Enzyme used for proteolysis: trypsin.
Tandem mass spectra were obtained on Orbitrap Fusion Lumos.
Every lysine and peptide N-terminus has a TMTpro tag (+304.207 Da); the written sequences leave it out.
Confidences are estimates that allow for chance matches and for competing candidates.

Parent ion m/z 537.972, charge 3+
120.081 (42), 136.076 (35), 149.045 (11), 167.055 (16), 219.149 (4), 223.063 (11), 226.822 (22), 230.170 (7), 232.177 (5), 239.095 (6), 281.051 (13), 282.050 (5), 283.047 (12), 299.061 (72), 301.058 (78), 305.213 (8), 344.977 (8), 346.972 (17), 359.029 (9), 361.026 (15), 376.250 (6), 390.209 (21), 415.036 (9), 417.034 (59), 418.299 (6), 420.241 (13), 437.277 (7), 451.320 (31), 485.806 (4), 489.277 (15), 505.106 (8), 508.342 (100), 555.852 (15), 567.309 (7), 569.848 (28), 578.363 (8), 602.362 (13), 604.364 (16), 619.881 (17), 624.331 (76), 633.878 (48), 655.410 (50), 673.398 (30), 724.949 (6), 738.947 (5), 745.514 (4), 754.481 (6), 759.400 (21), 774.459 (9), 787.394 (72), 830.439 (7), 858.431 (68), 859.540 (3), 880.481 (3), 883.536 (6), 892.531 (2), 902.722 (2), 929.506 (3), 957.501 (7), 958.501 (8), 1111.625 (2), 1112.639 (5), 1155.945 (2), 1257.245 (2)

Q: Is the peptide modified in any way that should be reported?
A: No modification to report.

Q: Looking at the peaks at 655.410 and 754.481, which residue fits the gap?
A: That is a gap of 99.071, so it matches valine (V) (residue mass 99.068).

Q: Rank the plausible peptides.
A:
1. DFGYAVFGK (firm)

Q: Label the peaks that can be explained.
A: y1 +K (451.320) | y2 +G (508.342) | y3 +F (655.410) | y4 +V (754.481) | b1 +D (420.241) | b2 +F (567.309) | b3 +G (624.331) | b4 +Y (787.394) | b5 +A (858.431) | b6 +V (957.501) | a4 (759.400) | a5 (830.439) | a6 (929.506) | immonium F (120.081) | immonium Y (136.076) | whole tag (305.213) | b6+i (958.501)
Looks chimeric with: ALDIRPPAQPLALVSGAR (4+), giving y4 (390.209) | y5 (489.277) | y6 (602.362) | b3 (604.364) | y7 (673.398) | y9 (883.536)